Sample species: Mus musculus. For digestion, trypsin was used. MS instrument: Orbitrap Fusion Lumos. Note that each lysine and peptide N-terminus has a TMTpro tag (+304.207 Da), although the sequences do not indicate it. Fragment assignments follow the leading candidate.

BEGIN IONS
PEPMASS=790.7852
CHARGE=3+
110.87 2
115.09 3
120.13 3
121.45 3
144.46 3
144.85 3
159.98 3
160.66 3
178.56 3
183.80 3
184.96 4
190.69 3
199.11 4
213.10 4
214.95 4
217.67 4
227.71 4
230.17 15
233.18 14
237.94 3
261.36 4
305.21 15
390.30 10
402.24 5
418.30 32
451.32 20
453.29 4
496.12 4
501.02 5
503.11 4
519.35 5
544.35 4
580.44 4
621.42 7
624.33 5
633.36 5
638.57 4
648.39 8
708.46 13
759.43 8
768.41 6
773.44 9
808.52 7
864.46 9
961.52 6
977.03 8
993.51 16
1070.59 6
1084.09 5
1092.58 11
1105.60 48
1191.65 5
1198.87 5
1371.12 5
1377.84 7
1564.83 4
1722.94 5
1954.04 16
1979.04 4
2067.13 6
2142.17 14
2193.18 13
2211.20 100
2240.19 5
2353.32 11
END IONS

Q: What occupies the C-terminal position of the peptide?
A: Lysine, i.e. K.

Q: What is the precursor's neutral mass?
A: The m/z less the proton mass (1.00728), all multiplied by 3, is 2369.334 Da.

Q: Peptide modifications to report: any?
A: No, none to report.

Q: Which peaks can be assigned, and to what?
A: 451.32 [y1], 621.42 [y3], 708.46 [y4], 1377.84 [y10], 1722.94 [y13], 977.03 [y15++], 418.30 [b1], 519.35 [b2], 648.39 [b3], 864.46 [b5], 993.51 [b6], 1092.58 [b7], 1191.65 [b8], 390.30 [a1], 305.21 [tag ion]

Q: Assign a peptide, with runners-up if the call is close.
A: ITESEEVVSREVSGIK
ID confidence: confident, 99%
Other contenders: none close

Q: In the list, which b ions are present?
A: b1, b2, b3, b5, b6, b7 and b8.

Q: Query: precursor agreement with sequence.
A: m/z (calc) = 790.7839; error = +1.6 ppm.

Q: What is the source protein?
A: Prelamin-A/C (Lmna, P48678), residues 63 to 78.

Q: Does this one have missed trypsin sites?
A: 1, C-terminal to R10.